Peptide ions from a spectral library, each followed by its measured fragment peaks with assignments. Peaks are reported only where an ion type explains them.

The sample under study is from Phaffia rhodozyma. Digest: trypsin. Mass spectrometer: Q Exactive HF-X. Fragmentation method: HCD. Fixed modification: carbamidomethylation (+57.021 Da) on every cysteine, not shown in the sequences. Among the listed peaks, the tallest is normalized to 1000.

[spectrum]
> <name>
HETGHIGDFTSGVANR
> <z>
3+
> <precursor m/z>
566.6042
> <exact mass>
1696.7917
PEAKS
m/z 110.072 relInt 796 id immonium H;
m/z 120.081 relInt 162 id immonium F;
m/z 158.092 relInt 29 id y1-NH3;
m/z 161.092 relInt 58 id int(TS-CO);
m/z 171.076 relInt 66 id int(TS-H2O);
m/z 175.119 relInt 163 id y1;
m/z 189.087 relInt 48 id int(TS);
m/z 195.087 relInt 28 id int(GH);
m/z 239.114 relInt 95 id a2;
m/z 244.129 relInt 26 id int(SGV);
m/z 249.098 relInt 78 id b2-H2O;
m/z 267.108 relInt 262 id b2;
m/z 272.135 relInt 51 id y2-NH3;
m/z 281.622 relInt 639 id b5(2+);
m/z 286.139 relInt 102 id int(IGD);
m/z 289.161 relInt 33 id y2;
m/z 296.135 relInt 111 id int(TGH);
m/z 338.164 relInt 121 id b6(2+);
m/z 343.171 relInt 52 id y3-NH3;
m/z 360.199 relInt 166 id y3;
m/z 366.674 relInt 151 id b7(2+);
m/z 368.155 relInt 27 id b3;
m/z 397.183 relInt 36 id a4;
m/z 407.167 relInt 65 id b4-H2O;
m/z 409.220 relInt 33 id int(TGHI);
m/z 415.183 relInt 49 id b8-H2O(2+);
m/z 424.188 relInt 1000 id b8(2+);
m/z 425.177 relInt 189 id b4;
m/z 459.267 relInt 78 id y4;
m/z 488.716 relInt 26 id b9-H2O(2+);
m/z 497.722 relInt 195 id b9(2+);
m/z 516.289 relInt 404 id y5;
m/z 534.242 relInt 239 id a5;
m/z 539.240 relInt 164 id b10-H2O(2+);
m/z 544.227 relInt 89 id b5-H2O;
m/z 548.244 relInt 61 id b10(2+);
m/z 560.601 relInt 75 id prec-H2O(3+);
m/z 562.236 relInt 758 id b5;
m/z 586.295 relInt 26 id y6-NH3;
m/z 603.321 relInt 814 id y6;
m/z 611.265 relInt 62 id b12-H2O(2+);
m/z 620.273 relInt 38 id b12(2+);
m/z 637.319 relInt 37 id y12(2+);
m/z 647.329 relInt 43 id a6;
m/z 675.322 relInt 77 id b6;
m/z 686.356 relInt 37 id y7-H2O;
m/z 687.337 relInt 26 id y7-NH3;
m/z 704.368 relInt 594 id y7;
m/z 716.352 relInt 59 id y14(2+);
m/z 771.865 relInt 53 id y15-H2O(2+);
m/z 780.869 relInt 46 id y15(2+);
m/z 833.429 relInt 37 id y8-H2O;
m/z 847.367 relInt 63 id b8;
m/z 851.437 relInt 348 id y8;
m/z 966.463 relInt 199 id y9;
m/z 994.435 relInt 36 id b9;
m/z 1005.473 relInt 66 id y10-H2O;
m/z 1006.462 relInt 33 id y10-NH3;
m/z 1023.485 relInt 684 id y10;
m/z 1136.569 relInt 125 id y11
Probability correct: 99%

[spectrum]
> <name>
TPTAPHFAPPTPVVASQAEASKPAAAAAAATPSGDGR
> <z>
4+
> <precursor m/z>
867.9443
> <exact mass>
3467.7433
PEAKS
m/z 143.081 relInt 67 id int(AA);
m/z 169.097 relInt 64 id int(AP);
m/z 169.133 relInt 83 id int(PV-CO);
m/z 171.113 relInt 37 id a2;
m/z 197.129 relInt 108 id int(PV);
m/z 199.108 relInt 46 id b2;
m/z 214.119 relInt 84 id int(AAA);
m/z 216.134 relInt 59 id int(SK);
m/z 232.140 relInt 302 id y2;
m/z 240.134 relInt 91 id int(PAA);
m/z 294.640 relInt 145 id y6(2+);
m/z 296.197 relInt 70 id int(PVV);
m/z 311.171 relInt 98 id int(PAAA);
m/z 336.159 relInt 40 id y7-H2O(2+);
m/z 345.163 relInt 55 id y7(2+);
m/z 382.208 relInt 85 id int(PAAAA);
m/z 453.246 relInt 39 id int(PAAAAA);
m/z 460.736 relInt 46 id b9(2+);
m/z 491.223 relInt 57 id y5;
m/z 492.282 relInt 37 id int(PPTPV);
m/z 550.779 relInt 52 id b11-H2O(2+);
m/z 559.785 relInt 59 id b11(2+);
m/z 588.273 relInt 1000 id y6;
m/z 599.307 relInt 66 id b12-H2O(2+);
m/z 608.314 relInt 39 id b12(2+);
m/z 648.842 relInt 46 id b13-H2O(2+);
m/z 649.343 relInt 47 id b13-H2O(2+)+i;
m/z 657.846 relInt 204 id b13(2+);
m/z 689.321 relInt 478 id y7;
m/z 698.375 relInt 43 id b14-H2O(2+);
m/z 707.379 relInt 206 id b14(2+);
m/z 733.892 relInt 61 id b15-H2O(2+);
m/z 742.344 relInt 64 id y8-H2O;
m/z 742.899 relInt 187 id b15(2+);
m/z 752.376 relInt 37 id b7;
m/z 760.358 relInt 444 id y8;
m/z 777.410 relInt 51 id b16-H2O(2+);
m/z 785.405 relInt 42 id y18(2+);
m/z 786.414 relInt 76 id b16(2+);
m/z 813.389 relInt 56 id y9-H2O;
m/z 823.409 relInt 331 id b8;
m/z 831.395 relInt 318 id y9;
m/z 840.919 relInt 46 id y19-H2O(2+);
m/z 841.435 relInt 77 id b17-H2O(2+);
m/z 849.926 relInt 38 id y19(2+);
m/z 850.437 relInt 114 id b17(2+);
m/z 876.949 relInt 40 id b18-H2O(2+);
m/z 877.457 relInt 59 id b18-NH3(2+);
m/z 885.438 relInt 83 id y20(2+);
m/z 885.956 relInt 188 id b18(2+);
m/z 902.430 relInt 166 id y10;
m/z 950.481 relInt 73 id b19(2+);
m/z 973.472 relInt 59 id y11;
m/z 985.999 relInt 63 id b20(2+);
m/z 986.500 relInt 92 id b20(2+)+i;
m/z 992.989 relInt 39 id y22(2+);
m/z 993.495 relInt 60 id y22(2+)+i;
m/z 1019.506 relInt 43 id y23-H2O(2+);
m/z 1020.507 relInt 72 id b21-H2O(2+);
m/z 1028.508 relInt 47 id y23(2+);
m/z 1029.518 relInt 86 id b21(2+);
m/z 1100.553 relInt 70 id b11-H2O;
m/z 1118.562 relInt 226 id b11;
m/z 1177.608 relInt 39 id b24(2+);
m/z 1248.650 relInt 38 id b26(2+);
m/z 1265.624 relInt 43 id y15-H2O;
m/z 1283.634 relInt 117 id y15;
m/z 1284.641 relInt 119 id y15+i;
m/z 1314.682 relInt 77 id b13;
m/z 1413.754 relInt 43 id b14;
m/z 1414.758 relInt 49 id b14+i;
m/z 1484.785 relInt 85 id b15
Probability correct: 99%